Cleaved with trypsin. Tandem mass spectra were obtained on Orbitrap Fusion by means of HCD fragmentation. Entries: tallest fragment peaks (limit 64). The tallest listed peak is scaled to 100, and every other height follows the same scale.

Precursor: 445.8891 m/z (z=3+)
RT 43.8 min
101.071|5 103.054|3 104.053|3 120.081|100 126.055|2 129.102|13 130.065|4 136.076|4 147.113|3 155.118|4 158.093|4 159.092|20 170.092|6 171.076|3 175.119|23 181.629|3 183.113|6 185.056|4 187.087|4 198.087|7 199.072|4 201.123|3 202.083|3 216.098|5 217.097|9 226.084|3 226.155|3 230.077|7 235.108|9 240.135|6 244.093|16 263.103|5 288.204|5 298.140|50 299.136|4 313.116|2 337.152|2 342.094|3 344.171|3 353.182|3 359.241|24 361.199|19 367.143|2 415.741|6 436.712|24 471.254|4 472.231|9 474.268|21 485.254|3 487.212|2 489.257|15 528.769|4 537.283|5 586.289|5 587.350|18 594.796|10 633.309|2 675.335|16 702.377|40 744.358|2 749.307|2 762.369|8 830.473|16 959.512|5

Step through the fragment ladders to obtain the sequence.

For precursor m/z 445.8891 and charge 3+: neutral mass 1334.645 Da.

The y series is read from the C-terminus and starts from water plus a proton (19.018):
y1 175.119: +156.101 = R
y2 288.204: +113.085 = L/I
y3 359.241: +71.037 = A
y4 474.268: +115.027 = D
y5 587.350: +113.082 = L/I
y6 702.377: +115.027 = D
y7 830.473: +128.096 = K
y8 959.512: +129.039 = E
Delta mass, final y ion to intact peptide (MH+): 376.14 = a stretch of undetermined residues

For the b series, read from the N-terminus and start from a proton (1.007):
b2 263.103: +262.096 = a gap that fits D + F, or M + M (order open)
b(n) 749.307: +486.204 = a stretch of undetermined residues

Joining the ladders at b 263.103 and y 959.512: 114.05 = N

Result: [262.096]NEKDLDALR, incomplete where a mass is shown. L is written for L/I.

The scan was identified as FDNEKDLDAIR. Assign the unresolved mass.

262.096 = FD (calculated 262.095)
Calculated mass 1334.647 Da; observed 1334.645 Da.

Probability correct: 99%
Annotation:
* 120.08 = immonium F
* 158.09 = y1-NH3+
* 175.12 = y1+
* 202.08 = internal DN-CO
* 216.10 = internal NE-CO
* 226.08 = internal NE-H2O
* 230.08 = internal DN
* 235.11 = a2+
* 244.09 = internal NE
* 263.10 = b2+
* 288.20 = y2+
* 359.24 = y3+
* 415.74 = y7++
* 471.25 = y8-H2O++
* 474.27 = y4+
* 487.21 = internal DNEK
* 528.77 = y9-NH3++
* 537.28 = y9++
* 586.29 = y10-NH3++
* 587.35 = y5+
* 594.80 = y10++
* 702.38 = y6+
* 749.31 = b6+
* 830.47 = y7+
* 959.51 = y8+